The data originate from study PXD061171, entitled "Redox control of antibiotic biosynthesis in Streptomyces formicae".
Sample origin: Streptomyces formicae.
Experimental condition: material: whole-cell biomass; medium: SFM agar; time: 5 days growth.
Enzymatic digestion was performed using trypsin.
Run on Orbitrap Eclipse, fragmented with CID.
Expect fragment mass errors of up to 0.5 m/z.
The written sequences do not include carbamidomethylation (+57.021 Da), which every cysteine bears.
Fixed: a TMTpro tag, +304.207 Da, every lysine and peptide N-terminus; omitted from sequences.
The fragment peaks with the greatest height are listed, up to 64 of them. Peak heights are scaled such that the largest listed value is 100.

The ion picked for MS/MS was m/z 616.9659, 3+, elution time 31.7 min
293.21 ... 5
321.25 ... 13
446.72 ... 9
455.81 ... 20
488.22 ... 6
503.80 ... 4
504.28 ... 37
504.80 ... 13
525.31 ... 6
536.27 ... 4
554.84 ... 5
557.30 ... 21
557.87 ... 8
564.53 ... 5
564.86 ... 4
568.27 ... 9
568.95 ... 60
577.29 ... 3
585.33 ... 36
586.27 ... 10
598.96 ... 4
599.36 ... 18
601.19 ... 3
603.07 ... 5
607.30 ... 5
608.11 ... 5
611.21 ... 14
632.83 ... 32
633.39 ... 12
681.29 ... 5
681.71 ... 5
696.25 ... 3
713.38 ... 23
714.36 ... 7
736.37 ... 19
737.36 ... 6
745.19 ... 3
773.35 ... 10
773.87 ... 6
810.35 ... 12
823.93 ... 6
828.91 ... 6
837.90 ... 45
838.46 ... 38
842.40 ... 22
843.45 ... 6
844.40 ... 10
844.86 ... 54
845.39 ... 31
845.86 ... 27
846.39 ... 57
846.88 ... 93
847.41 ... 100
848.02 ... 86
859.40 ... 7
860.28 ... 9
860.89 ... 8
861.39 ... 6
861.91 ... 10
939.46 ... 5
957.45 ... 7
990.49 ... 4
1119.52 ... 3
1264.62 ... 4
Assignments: y4 488.22, y5 +P 585.33, y5²⁺ 293.21, y6 +Q 713.38, y7 +E 842.40, y8 +D 957.45, y9²⁺ +R 557.30, b2 +AC 536.27, b3 +A 607.30, b4 +E 736.37, b5²⁺ +R 446.72, b6²⁺ +D 504.28, b7²⁺ +E 568.95, b8 +Q 1264.62, b8²⁺ 632.83, b9²⁺ +P 681.29, b11²⁺ +PS 773.35, b12²⁺ +E 837.90, y5-NH3 568.27, y8-H2O 939.46, b6-NH3 990.49, b7-NH3 1119.52, b12-H2O²⁺ 828.91, precursor-H2O³⁺ 611.21, y5 M+1 586.27, y6 M+1 714.36, y7 M+1 843.45
Putative peptide: ACAERDEQPPSER
Estimated confidence: almost certain, 99%
Modified residues: only the fixed ones; Formula: C68[13C]7H122N22[15N]2O28S; Share of listed intensity explained: 37%; From protein: OmpR/PhoB-type domain-containing protein (KY5_3514, A0A291QA76); Location: 614-626; Protein's organism: Streptomyces formicae; Stretches of unproven order: A1-C2, P10-S11